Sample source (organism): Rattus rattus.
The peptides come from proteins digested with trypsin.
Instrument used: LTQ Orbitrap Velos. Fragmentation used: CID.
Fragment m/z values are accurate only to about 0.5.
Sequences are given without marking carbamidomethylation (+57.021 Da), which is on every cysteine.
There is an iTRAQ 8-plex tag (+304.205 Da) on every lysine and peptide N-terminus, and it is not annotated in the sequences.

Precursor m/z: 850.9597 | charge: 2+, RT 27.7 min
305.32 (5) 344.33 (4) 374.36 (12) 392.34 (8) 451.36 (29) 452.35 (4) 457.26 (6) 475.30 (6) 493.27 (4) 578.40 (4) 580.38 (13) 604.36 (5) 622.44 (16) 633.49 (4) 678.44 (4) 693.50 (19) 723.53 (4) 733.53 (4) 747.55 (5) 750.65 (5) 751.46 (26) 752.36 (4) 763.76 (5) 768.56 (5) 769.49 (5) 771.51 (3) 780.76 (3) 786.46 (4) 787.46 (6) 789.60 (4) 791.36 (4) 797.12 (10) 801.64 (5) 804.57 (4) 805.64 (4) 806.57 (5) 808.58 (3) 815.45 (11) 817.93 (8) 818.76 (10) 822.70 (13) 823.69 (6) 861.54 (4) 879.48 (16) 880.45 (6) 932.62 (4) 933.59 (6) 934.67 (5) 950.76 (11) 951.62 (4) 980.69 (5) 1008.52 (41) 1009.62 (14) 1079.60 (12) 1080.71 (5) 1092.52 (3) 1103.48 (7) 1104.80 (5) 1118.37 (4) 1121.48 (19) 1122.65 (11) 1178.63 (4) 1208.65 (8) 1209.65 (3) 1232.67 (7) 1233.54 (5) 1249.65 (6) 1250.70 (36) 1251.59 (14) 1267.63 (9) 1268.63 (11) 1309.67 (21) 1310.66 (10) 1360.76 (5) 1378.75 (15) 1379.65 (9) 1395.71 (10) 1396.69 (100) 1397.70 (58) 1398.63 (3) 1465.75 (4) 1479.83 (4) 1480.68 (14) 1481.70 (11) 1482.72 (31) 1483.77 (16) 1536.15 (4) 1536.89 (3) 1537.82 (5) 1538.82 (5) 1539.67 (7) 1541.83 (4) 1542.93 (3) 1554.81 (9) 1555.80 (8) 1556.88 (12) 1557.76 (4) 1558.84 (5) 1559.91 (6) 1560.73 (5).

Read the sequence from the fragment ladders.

Precursor at m/z 850.9597 and 2+, hence neutral mass 1699.905 Da.

Reading the y ions from the C-terminus, with water plus a proton (19.018) as the start:
y1 451.36: +432.34 = K(+304.21)
y2 580.38: +129.02 = E
y3 693.50: +113.12 = L/I
y4 822.70: +129.20 = E
y5 950.76: +128.06 = Q
y6 1079.60: +128.84 = E
y7 1208.65: +129.05 = E
y8 1309.67: +101.02 = T
What remains between the final y ion and the whole peptide (MH+)? 391.24 = S with the terminal +304.21

From a start of one proton (1.007), the b ions read from the N-terminal end:
b1 392.34: +391.33 = S with the terminal +304.21
b2 493.27: +100.93 = T
b3 622.44: +129.17 = E
b4 751.46: +129.02 = E
b5 879.48: +128.02 = Q
b6 1008.52: +129.04 = E
b7 1121.48: +112.96 = L/I
b8 1250.70: +129.22 = E
Subtract the last b ion from the whole peptide (MH+, less water): 432.20 = K(+304.21)

Peptide match STEEQELEK; calc. mass 1699.909 Da. Note that the steps do not separate L from I.

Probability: 99%
Marked peaks:
y1	451.36
y2	580.38
y3	693.50
y4	822.70
y5	950.76
y6	1079.60
y7	1208.65
y8	1309.67
b1	392.34
b2	493.27
b3	622.44
b4	751.46
b5	879.48
b6	1008.52
b7	1121.48
b8	1250.70
y4-H2O	804.57
y5-H2O	932.62
y5-NH3	933.59
b2-H2O	475.30
b3-H2O	604.36
b5-H2O	861.54
b8-H2O	1232.67
y1 13C	452.35
b4 13C	752.36
y4 13C	823.69
b5 13C	880.45
y5-NH3 13C	934.67
y5 13C	951.62
b6 13C	1009.62
y6 13C	1080.71
b7 13C	1122.65
y7 13C	1209.65
b8 13C	1251.59
y8 13C	1310.66